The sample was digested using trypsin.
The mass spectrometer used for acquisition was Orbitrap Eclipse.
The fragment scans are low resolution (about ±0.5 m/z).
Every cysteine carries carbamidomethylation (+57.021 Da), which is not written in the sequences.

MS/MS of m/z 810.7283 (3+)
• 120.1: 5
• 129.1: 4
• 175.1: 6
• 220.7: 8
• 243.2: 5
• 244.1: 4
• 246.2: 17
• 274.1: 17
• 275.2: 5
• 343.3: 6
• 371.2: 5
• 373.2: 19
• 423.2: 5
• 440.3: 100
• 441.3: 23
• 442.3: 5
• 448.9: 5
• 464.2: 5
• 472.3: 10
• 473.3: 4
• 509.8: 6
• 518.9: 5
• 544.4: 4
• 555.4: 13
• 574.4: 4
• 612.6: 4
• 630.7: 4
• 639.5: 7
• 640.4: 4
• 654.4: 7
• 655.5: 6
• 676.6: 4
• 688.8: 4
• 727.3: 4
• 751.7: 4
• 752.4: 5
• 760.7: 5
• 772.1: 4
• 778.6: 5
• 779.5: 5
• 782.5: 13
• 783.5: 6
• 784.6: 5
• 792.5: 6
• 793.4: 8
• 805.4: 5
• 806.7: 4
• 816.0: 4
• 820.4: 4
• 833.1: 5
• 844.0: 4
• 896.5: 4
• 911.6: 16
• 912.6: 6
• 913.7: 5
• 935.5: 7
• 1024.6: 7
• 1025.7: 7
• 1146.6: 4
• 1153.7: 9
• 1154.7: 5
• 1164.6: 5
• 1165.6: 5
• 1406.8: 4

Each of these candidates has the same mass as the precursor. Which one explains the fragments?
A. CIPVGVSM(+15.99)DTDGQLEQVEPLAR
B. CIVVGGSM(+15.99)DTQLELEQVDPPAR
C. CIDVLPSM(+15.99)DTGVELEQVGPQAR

Answer B: CIVVGGSM(+15.99)DTQLELEQVDPPAR. The b and y ions that match come to 4 for A, 19 for B and 4 for C.

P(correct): 0.99
Ions assigned:
175.1	y1
220.7	y4^2
246.2	y2 or a2
274.1	b2
343.3	y3
373.2	b3
440.3	y4
441.3	y4 M+1
472.3	b4
473.3	b4 M+1
555.4	y5
639.5	b12^2
654.4	y6
782.5	y7
783.5	y7 M+1
792.5	a8
816.0	b15-H2O^2
820.4	b8
911.6	y8
912.6	y8 M+1
935.5	b9
1024.6	y9
1153.7	y10
1154.7	y10 M+1
1164.6	b11